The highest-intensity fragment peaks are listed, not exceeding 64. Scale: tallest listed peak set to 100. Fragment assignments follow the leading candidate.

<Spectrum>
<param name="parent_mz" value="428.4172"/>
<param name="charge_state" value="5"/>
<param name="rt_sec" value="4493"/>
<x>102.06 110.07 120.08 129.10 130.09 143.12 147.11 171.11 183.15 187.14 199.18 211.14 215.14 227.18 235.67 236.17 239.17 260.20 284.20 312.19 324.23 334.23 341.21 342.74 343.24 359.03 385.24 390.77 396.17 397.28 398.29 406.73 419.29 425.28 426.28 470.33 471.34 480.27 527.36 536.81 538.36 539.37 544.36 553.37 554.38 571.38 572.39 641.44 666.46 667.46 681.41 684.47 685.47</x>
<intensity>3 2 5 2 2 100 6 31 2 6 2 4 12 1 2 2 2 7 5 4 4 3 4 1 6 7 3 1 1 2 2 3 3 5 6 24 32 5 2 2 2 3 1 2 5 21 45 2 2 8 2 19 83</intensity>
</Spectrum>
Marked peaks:
147.11	y(1)
480.27	y(7)++
120.08	F immonium
341.21	y(5)++
102.06	a(1)
406.73	y(6)++
129.10	y(1)-H2O
110.07	H immonium
130.09	y(1)-NH3
398.29	y(3)-H2O
536.81	y(8)++
681.41	y(5)
544.36	y(4)
396.17	b(3)-H2O
Likeliest peptide: EFHFTSSTEIFMHQLRK - 90%
Elemental formula: C97H144N26O27S; Monoisotopic mass: 2137.0415 Da; Mass error: +3.8 ppm; Intensity explained: 8%; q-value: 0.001; Protein match: DmX-like protein 2 (Dmxl2, Q8BPN8); Residues: 397-413; Precursor neutral mass: 2137.050 Da; Order not fixed by the main ion series: E1-E9, Q14-R16

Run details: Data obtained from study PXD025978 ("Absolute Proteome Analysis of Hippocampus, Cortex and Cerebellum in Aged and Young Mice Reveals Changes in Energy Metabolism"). The sample under study is from Mus musculus. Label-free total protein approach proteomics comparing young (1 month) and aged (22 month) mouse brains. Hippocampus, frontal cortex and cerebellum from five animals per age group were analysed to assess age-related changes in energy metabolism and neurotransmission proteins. Digestion protease: trypsin. Spectra were recorded on Q Exactive HF using HCD fragmentation.